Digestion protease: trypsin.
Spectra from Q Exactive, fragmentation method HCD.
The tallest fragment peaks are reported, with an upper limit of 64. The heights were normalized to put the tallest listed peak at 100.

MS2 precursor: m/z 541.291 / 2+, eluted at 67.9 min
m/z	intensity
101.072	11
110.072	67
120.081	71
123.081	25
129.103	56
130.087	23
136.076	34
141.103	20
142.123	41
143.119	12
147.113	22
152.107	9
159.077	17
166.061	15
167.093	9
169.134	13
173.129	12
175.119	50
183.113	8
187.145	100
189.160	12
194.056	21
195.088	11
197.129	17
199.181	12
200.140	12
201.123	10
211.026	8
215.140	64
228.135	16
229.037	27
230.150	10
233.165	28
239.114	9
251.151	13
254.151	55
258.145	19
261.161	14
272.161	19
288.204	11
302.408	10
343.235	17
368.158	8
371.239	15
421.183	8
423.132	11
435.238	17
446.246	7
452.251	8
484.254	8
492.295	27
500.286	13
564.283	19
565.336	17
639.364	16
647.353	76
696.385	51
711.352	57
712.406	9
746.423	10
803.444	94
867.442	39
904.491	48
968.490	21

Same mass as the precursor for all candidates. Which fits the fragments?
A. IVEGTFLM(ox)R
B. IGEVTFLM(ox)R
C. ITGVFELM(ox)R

Answer C: ITGVFELM(ox)R. Totals of matched b and y ions: 3 for A, 3 for B and 8 for C.

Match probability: 99%
Fragment assignments:
ion	m/z
immonium F	120.081
y1	175.119
a2	187.145
b2-H2O	197.129
b2	215.140
b3-H2O	254.151
int TGV	258.145
b3	272.161
y3-CH4SO	371.239
y3	435.238
b5-H2O	500.286
y4	564.283
y5-CH4SO	647.353
y5	711.352
y6-CH4SO	746.423
y7-CH4SO	803.444
y7	867.442
y8-CH4SO	904.491
y8	968.490